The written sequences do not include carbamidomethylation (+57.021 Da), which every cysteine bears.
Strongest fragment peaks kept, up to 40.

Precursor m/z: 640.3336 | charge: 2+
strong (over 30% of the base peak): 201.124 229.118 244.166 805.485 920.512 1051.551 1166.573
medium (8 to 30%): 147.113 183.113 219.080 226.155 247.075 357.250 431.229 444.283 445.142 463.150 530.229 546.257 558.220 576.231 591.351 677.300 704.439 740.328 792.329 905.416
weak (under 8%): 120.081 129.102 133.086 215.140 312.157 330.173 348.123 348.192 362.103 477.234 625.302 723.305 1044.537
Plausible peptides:
- IDMDTLFSIPK (0.99)
Mods: none
Monoisotopic mass: 1278.6530 Da
Error: -0.3 ppm
Share of listed intensity explained: 83%
Source protein: Phosphoenolpyruvate carboxykinase [GTP] (LOC113494263, A0A7E5VJ54)
Position in protein: 588-598
Measured neutral mass: 1278.653 Da
Order taken from the database: none
Peak identities: 120.08 = imm. F | 129.10 = y1-18 | 147.11 = y1 | 201.12 = a2 | 215.14 = internal TL | 219.08 = internal DM-28 | 226.16 = y2-18 | 229.12 = b2 | 244.17 = y2 | 247.08 = internal DM | 348.12 = internal MDT | 348.19 = internal LFS | 357.25 = y3 | 362.10 = internal DMD | 444.28 = y4 | 463.15 = internal DMDT | 477.23 = internal DTLF | 558.22 = b5-18 | 576.23 = b5 | 591.35 = y5 | 704.44 = y6 | 805.49 = y7 | 905.42 = b8-18 | 920.51 = y8 | 1051.55 = y9 | 1166.57 = y10

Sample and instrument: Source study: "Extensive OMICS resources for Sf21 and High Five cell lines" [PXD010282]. Organisms in this study: Spodoptera frugiperda and Trichoplusia ni. Sample conditions: strain: High Five; material: cells; extract: tryptic peptides, high pH reversed-phase prefractionated; method: MaxQuant Andromeda peak list, HCD FTMS. The protease here was trypsin. Fragment peaks have been charge-reduced to 1+ wherever their charge could be determined.